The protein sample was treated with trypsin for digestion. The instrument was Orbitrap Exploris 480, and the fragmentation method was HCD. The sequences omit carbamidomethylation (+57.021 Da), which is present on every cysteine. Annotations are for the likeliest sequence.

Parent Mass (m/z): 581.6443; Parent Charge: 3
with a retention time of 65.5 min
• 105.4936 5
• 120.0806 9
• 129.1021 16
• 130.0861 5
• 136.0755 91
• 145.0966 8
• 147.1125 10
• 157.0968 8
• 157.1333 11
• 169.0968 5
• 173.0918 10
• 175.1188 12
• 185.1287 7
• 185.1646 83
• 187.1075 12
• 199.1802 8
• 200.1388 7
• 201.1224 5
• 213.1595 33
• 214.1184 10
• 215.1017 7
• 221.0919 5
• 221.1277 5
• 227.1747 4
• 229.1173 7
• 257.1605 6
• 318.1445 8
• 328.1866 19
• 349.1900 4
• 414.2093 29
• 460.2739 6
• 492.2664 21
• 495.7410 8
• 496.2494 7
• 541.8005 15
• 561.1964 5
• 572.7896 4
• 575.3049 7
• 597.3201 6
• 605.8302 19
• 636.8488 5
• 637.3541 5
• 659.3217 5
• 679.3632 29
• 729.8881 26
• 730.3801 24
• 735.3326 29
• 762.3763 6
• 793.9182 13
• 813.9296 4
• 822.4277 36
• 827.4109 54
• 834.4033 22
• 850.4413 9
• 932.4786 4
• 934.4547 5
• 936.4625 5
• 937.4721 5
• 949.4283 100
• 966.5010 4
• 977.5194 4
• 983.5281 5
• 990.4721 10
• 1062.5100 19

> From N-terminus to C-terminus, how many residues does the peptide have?
The peptide has 16 residues.

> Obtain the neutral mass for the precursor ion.
The neutral mass is 1741.911 Da, from (m/z − 1.00728) × 3.

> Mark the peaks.
ion	m/z
y1	175.1188
y8	983.5281
y8++	492.2664
y9++	541.8005
y10++	605.8302
y11++	679.3632
y12++	729.8881
y14++	793.9182
y15++	822.4277
b2	157.0968
b3	214.1184
y8-NH3	966.5010
y10-NH3++	597.3201
a2	129.1021
imm F	120.0806

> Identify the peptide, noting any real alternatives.
VGGATFQVPTEIRPDR - 99%
Further peaks fit a co-eluting peptide: VLDVCDALEK (2+), giving y1 147.1125, b2 213.1595, b3 328.1866, y4 460.2739, y5 575.3049, y6 735.3326, y7 834.4033, y8 949.4283, y9 1062.5100